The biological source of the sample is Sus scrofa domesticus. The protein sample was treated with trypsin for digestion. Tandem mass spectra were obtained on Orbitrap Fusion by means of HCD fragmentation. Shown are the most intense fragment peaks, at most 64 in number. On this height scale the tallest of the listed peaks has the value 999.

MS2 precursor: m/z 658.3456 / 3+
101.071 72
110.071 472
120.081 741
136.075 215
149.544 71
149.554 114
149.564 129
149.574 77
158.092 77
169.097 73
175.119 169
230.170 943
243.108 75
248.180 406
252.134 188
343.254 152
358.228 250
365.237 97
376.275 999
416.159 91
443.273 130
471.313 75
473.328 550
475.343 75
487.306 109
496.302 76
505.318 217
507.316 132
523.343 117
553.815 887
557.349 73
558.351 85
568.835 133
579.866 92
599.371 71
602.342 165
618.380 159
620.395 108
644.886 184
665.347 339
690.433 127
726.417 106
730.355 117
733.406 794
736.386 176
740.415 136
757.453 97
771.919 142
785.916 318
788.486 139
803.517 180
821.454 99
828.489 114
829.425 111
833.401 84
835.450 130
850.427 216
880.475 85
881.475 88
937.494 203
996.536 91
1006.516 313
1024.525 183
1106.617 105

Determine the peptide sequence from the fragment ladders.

Precursor: m/z 658.3456; charge: 3+; neutral mass: 1972.015 Da.

y series from the C-terminal end, starting value H2O + H+ (19.018):
y1 376.275: +357.257 = K(+229.16)
y2 505.318: +129.043 = E
y3 665.347: +160.029 = C(+57.02)
y4 736.386: +71.039 = A
y5 850.427: +114.041 = N
Last y ion to whole peptide (MH+): 1122.60 = a gap (residues unknown)

The b series is read from the N-terminus and starts from a proton (1.007):
b1 358.228: +357.221 = Q with the terminal +229.16
b3 618.380: +260.152 = a gap that may be F + L/I (this step gives no order)
b4 733.406: +115.026 = D
b5 880.475: +147.069 = F
b6 937.494: +57.019 = G
b7 1024.525: +87.031 = S

The complement of y 850.427 lies 99.08 from b 1024.525: V

That gives [TMT6plex]-Q(260.152 Da)DFGSVNAC[Carbamidomethyl]EK[TMT6plex]; these steps do not settle the rest.

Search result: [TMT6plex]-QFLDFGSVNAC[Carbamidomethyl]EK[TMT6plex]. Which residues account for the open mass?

- FL: calculated 260.152, observed 260.152
The whole peptide comes to 1972.013 Da, against 1972.015 measured.

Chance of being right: 0.98
Annotated peaks: imm Q 101.071, imm F 120.081, cleaved tag 230.170, b1 358.228, y1 376.275, y2-18 487.306, y2 505.318, b3 618.380, y3 665.347, b4 733.406, y4 736.386, y5-17 833.401, y5 850.427, b5 880.475, b5 M+1 881.475, b6 937.494, a7 996.536, b7-18 1006.516, b7 1024.525